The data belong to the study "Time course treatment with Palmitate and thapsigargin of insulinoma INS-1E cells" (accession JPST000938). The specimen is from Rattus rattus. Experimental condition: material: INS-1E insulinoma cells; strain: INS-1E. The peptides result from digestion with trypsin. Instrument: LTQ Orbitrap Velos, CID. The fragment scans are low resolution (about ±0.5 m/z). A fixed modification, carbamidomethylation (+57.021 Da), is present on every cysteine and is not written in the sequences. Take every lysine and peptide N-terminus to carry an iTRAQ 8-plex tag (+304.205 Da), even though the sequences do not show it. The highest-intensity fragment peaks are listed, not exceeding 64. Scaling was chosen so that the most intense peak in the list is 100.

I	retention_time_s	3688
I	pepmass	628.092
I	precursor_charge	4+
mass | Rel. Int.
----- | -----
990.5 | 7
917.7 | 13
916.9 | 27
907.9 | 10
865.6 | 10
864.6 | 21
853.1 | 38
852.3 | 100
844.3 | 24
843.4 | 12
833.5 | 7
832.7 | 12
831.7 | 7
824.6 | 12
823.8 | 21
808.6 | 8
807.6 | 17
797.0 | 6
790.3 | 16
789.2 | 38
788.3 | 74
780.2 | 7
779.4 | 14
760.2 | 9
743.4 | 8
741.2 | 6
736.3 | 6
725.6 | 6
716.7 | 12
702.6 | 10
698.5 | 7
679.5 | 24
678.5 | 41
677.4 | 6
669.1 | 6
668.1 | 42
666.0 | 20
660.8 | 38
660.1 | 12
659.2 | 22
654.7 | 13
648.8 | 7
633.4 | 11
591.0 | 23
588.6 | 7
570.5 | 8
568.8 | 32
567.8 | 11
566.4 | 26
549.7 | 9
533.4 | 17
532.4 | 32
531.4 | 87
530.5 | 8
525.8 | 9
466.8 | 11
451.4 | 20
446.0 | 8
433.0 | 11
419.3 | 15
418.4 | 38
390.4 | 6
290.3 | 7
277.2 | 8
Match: LLFEGAGS[-18.0106]NPGDKTLEDR
Confidence: leaning
Runners-up: LLFEGAGSNPGD[-18.0106]KTLEDR [doubtful]; LLFE[-18.0106]GAGSNPGDKTLEDR [doubtful]
The doubt is over which residue is modified.
Annotated peaks (best match): 852.3 y14++, 531.4 b2+, 788.3 y12++, 668.1 y9++, 678.5 b3+, 418.4 b1+, 532.4 y4+, 916.9 y15++, 679.5 b3+ isotope, 591.0 y7++, 864.6 b5+, 823.8 y13++, 807.6 b4+, 419.3 y3+, 633.4 y5+, 865.6 b5+ isotope, 549.7 y13+++, 808.6 b4+ isotope, 290.3 y2+, 588.6 b9++, 390.4 a1+